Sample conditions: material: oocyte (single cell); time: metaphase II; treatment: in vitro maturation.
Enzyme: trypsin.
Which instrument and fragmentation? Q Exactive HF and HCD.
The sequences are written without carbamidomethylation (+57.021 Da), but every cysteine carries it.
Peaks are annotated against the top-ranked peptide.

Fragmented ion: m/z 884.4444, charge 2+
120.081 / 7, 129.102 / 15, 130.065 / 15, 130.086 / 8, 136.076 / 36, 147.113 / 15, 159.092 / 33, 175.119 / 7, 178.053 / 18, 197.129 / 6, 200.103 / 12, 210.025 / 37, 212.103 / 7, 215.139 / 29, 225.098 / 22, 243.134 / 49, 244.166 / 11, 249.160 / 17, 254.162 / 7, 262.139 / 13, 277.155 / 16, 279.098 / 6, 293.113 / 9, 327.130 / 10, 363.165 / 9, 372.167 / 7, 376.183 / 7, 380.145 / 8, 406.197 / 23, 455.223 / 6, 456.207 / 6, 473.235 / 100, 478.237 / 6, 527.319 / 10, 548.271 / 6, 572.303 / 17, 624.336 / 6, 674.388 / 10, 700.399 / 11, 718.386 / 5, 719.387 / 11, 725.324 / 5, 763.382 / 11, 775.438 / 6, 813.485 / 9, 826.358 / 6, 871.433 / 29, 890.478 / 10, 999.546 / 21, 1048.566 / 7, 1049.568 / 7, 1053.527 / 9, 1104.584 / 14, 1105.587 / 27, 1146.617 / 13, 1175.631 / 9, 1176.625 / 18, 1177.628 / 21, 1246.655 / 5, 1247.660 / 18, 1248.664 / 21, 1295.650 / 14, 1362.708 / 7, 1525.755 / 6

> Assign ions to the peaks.
y1 147.113
y2 262.139
y3 376.183
y4 473.235
y5 572.303
y6 700.399
y7 813.485
y9 999.546
y10 1146.617
y11 1247.660
y11^2 624.336
y13 1525.755
y13^2 763.382
b2 243.134
b3 406.197
b7 826.358
b11 1295.650
y1-H2O 129.102
y1-NH3 130.086
y4-H2O 455.223
y4-NH3 456.207
a2 215.139
internal VP 197.129
internal PN 212.103
internal YD 279.098
internal EY 293.113
internal PND 327.130
internal YDT 380.145
immonium F 120.081
immonium Y 136.076
y11 iso1 1248.664

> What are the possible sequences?
  IEYDTFGELKVPNDK - 0.99